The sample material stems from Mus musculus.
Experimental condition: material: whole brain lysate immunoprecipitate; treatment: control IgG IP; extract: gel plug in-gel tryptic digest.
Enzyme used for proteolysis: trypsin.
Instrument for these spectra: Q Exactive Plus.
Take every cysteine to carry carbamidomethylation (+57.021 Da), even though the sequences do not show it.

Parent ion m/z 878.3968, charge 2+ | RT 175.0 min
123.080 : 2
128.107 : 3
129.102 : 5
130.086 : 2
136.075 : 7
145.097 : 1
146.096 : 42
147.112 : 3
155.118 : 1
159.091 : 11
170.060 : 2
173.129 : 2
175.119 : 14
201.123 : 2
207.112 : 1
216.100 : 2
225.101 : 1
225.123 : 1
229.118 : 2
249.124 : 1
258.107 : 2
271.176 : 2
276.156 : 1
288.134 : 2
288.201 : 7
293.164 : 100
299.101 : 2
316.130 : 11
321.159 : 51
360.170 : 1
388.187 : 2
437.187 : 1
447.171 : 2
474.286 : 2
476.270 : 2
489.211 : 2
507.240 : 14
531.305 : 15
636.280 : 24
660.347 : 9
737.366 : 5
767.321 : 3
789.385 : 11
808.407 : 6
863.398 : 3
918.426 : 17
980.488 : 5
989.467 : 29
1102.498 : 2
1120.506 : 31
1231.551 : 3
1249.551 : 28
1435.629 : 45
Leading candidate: (+26)-FFWEMAEEEGWIR
Match confidence: high
Modified residues: an acetaldehyde adduct on the N-terminus
Precursor mass error: +1.6 ppm
Share of listed intensity explained: 87%
Cleavages seen: 11 of 12
From protein: Spectrin beta chain, non-erythrocytic 1 (Sptbn1, Q62261)
Position in protein: 643-655
Species: Mus musculus
Order not shown by the fragments: F1-F2
Fragment matches: 175.119 y1+; 288.201 y2+; 474.286 y3+; 531.305 y4+; 660.347 y5+; 789.385 y6+; 918.426 y7+; 989.467 y8+; 1120.506 y9+; 1249.551 y10+; 1435.629 y11+; 321.159 b2+; 507.240 b3+; 636.280 b4+; 767.321 b5+; 271.176 y2-NH3+; 1102.498 y9-H2O+; 1231.551 y10-H2O+; 146.096 a1+; 293.164 a2+; 288.134 int WE-CO; 316.130 int WE; 447.171 int WEM; 159.091 immonium W